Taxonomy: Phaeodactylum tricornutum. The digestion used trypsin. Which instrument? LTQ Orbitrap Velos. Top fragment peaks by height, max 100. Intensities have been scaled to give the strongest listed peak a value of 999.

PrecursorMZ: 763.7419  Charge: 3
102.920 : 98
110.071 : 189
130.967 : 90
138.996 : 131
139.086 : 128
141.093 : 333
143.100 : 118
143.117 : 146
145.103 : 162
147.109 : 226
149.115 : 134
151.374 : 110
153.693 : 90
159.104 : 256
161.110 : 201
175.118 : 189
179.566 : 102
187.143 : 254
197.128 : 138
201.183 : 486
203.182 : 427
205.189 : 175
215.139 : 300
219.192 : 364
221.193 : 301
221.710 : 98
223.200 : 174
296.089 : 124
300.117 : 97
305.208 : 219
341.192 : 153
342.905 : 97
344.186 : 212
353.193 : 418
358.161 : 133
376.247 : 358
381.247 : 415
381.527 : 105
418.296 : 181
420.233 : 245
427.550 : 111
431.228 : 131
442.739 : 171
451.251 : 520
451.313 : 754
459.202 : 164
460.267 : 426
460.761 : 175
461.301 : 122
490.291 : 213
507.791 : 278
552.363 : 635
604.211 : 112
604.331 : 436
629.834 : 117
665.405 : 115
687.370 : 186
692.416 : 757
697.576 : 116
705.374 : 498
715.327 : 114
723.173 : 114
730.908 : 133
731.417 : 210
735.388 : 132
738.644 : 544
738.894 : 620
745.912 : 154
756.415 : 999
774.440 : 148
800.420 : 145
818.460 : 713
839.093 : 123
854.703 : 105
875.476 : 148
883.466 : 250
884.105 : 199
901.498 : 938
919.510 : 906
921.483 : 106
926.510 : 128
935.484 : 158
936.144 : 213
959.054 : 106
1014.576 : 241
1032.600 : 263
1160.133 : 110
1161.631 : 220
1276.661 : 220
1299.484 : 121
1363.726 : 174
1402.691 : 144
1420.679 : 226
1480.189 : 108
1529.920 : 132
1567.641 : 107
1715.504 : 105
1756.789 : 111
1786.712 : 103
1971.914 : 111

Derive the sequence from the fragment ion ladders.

Charge 3+ and m/z 763.7419 put the neutral mass of the precursor at 2288.204 Da.

y ions read from the C-terminal end; the starting point is water plus a proton (19.018):
y1 451.313: +432.295 = K(+304.21)
y2 552.363: +101.050 = T
y4 756.415: +204.052 = a gap that fits G + M(+15.99) (order open)
y6 926.510: +170.095 = a gap that fits A + V, or G + L/I (order open)
The gap from the last y ion to the whole peptide (MH+) is 1362.70, which corresponds to a gap, left open

From the N-terminus, the b series, with one proton (1.007) as its origin:
b1 376.247: +375.240 = A with the terminal +304.21
b2 490.291: +114.044 = N
b3 604.331: +114.040 = N
b4 705.374: +101.043 = T
b5 818.460: +113.086 = L/I
b6 919.510: +101.050 = T
b7 1032.600: +113.090 = L/I
b8 1161.631: +129.031 = E
b9 1276.661: +115.030 = D

From b 1276.661, y 926.510 and the neutral mass: 87.05 = S

Combined: [iTRAQ8plex]-ANNTLTLEDS<gap 170.095><gap 204.052>TK[iTRAQ8plex]. These steps give only the mass of each gap. I and L are not distinguished.

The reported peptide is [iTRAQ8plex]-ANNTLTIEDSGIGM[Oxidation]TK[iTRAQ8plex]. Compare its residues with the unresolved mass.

The gap of 170.095 is GI, calculated 170.106.
The gap of 204.052 is GM[Oxidation], calculated 204.057.
Peptide mass: 2288.214 Da (calculated).

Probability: 99%
Annotated peaks: 756.42 y4, 901.50 b6-H2O, 919.51 b6, 692.42 y4-CH4SO, 451.31 y1, 818.46 b5, 552.36 y2, 705.37 b4, 604.33 b3, 376.25 b1, 1032.60 b7, 1014.58 b7-H2O, 1161.63 b8, 1276.66 b9, 305.21 cleaved tag, 490.29 b2, 687.37 b4-H2O, 459.20 int TIED, 341.19 y3-H2O++, 1402.69 b11-H2O, 358.16 int IED, 926.51 y6